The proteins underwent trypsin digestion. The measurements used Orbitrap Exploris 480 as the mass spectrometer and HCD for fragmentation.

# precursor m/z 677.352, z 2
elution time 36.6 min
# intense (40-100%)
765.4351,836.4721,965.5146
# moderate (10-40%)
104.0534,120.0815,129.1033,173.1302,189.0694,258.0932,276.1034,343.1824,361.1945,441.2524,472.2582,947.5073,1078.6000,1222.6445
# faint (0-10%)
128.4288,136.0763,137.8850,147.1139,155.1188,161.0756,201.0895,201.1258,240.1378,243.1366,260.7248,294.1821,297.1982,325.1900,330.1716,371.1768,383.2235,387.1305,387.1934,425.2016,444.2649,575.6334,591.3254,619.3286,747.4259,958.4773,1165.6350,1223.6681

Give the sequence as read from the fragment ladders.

Converting the precursor at m/z 677.352 (2+) to neutral mass gives 1352.689 Da.

y-ion ladder, read starting at the C-terminus, from H2O plus a proton (19.018):
y1 147.1139: +128.0961 = K
y2 294.1821: +147.0682 = F
y3 441.2524: +147.0703 = F
y ion 765.4351: +324.1827 = a stretch of undetermined residues
y ion 836.4721: +71.0370 = A
y ion 965.5146: +129.0425 = E
y ion 1078.6000: +113.0854 = L/I
y ion 1165.6350: +87.0350 = S
y ion 1222.6445: +57.0095 = G
What remains between the final y ion and the whole peptide (MH+)? 131.05 = M

The b series goes from the N-terminus, and its starting value is a proton (1.007):
b2 189.0694: +188.0621 = maybe G + M, or S + T; order not shown
b3 276.1034: +87.0340 = S

Result: MGSLEA[324.1827 Da]FFK, incomplete where a mass is shown. Each L may be isoleucine.

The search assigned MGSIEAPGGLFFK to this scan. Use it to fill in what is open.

PGGL weighs 324.180, for the gap of 324.1827.
Peptide mass: 1352.680 Da (calculated).

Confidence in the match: 0.99
Interpreted peaks: y1 at 147.1139, y2 at 294.1821, y3 at 441.2524, y7 at 765.4351, y7++ at 383.2235, y8 at 836.4721, y9 at 965.5146, y10 at 1078.6000, y11 at 1165.6350, y12 at 1222.6445, b2 at 189.0694, b3 at 276.1034, y1-H2O at 129.1033, y9-H2O at 947.5073, b3-H2O at 258.0932, b4-H2O at 371.1768, a2 at 161.0756, internal-SI-CO at 173.1302, internal-EA at 201.0895, internal-SI at 201.1258, internal-IE at 243.1366, internal-PGGL at 325.1900, internal-PGGLF at 472.2582, internal-PGGLFF at 619.3286, M immonium at 104.0534, F immonium at 120.0815